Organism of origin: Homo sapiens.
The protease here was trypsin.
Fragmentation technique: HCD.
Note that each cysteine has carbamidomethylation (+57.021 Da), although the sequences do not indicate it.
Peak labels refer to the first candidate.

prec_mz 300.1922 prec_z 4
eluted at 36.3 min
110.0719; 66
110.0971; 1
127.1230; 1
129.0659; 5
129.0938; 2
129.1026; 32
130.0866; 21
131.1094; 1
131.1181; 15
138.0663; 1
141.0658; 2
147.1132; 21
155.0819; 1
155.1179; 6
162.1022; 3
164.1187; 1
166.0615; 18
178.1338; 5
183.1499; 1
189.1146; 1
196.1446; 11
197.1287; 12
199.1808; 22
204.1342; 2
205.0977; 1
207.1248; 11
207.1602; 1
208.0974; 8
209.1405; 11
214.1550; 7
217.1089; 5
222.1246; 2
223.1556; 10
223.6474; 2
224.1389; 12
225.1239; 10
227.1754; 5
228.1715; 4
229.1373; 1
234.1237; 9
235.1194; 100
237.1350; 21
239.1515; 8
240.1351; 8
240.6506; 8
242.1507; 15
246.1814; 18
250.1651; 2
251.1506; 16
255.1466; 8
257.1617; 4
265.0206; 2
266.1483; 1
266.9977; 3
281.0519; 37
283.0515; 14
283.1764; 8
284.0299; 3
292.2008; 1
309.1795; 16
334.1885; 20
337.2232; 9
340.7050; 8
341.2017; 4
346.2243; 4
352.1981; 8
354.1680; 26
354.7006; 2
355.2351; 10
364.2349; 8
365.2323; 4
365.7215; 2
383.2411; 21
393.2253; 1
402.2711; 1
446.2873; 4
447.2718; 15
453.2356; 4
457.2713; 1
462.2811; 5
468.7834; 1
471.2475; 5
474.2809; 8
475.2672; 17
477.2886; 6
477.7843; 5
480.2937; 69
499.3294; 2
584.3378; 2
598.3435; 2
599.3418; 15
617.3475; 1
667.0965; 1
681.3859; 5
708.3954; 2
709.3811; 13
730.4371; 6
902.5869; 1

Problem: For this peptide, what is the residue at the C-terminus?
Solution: K = lysine.

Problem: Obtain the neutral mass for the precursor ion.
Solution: Neutral mass = 4 × (m/z − 1.00728) = 1196.740 Da.

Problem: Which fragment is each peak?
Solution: 147.1132: y1; 246.1814: y2; 383.2411: y3; 480.2937: y4; 240.6506: y4^2; 617.3475: y5; 309.1795: y5^2; 730.4371: y6; 365.7215: y6^2; 227.1754: b2; 355.2351: b3; 129.1026: y1-H2O; 130.0866: y1-NH3; 228.1715: y2-H2O; 365.2323: y3-H2O; 462.2811: y4-H2O; 477.7843: y8-NH3^2; 337.2232: b3-H2O; 199.1808: a2; 334.1885: int. PHV; 364.2349: int. LLH; 471.2475: int. HPHV; 110.0719: imm H

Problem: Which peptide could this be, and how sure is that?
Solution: ILQLLHPHVK
Probability correct: 99%

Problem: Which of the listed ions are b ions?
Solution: b2 and b3.